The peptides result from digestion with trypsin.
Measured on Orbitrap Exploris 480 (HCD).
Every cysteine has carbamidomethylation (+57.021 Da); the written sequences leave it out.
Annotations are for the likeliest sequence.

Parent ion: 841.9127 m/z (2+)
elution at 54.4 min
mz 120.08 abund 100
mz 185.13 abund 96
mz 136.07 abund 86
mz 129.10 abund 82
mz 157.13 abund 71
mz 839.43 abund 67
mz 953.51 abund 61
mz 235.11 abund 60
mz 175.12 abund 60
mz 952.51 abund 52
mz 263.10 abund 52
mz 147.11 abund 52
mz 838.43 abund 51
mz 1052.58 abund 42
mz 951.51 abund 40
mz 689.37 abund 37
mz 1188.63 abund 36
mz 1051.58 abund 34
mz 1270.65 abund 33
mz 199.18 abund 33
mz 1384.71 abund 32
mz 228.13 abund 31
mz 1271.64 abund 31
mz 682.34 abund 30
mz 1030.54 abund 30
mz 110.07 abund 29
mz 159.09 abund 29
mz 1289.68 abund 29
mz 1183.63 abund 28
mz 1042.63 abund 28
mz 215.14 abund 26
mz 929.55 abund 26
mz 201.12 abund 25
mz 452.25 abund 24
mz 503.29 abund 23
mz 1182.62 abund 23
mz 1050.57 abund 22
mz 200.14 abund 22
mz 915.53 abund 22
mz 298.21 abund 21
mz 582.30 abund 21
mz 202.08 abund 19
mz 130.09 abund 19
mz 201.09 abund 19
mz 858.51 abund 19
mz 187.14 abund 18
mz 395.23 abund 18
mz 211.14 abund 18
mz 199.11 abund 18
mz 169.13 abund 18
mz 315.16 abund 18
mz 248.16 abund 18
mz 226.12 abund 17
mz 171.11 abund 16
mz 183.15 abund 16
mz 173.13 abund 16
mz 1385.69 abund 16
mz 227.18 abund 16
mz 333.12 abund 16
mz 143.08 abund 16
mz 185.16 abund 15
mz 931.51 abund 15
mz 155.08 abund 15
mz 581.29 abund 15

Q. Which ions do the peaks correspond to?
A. 175.12 (y1 +R), 503.29 (y4 +QTV), 689.37 (y5 +W), 915.53 (y7 +LL), 1188.63 (y10 +GTD), 1289.68 (y11 +T), 263.10 (b2 +DF), 235.11 (a2), 120.08 (immonium F), 159.09 (immonium W)

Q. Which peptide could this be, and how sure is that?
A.
1. DFMTGTDLLWQTVR | confident
Probably co-isolated: ALLNSMVIGVTEGFTK, charge 2, m/z 840.46; its peaks: 147.11 (y1), 185.13 (b2), 248.16 (y2), 298.21 (b3), 395.23 (y3), 452.25 (y4), 581.29 (y5), 682.34 (y6), 838.43 (y8), 951.51 (y9)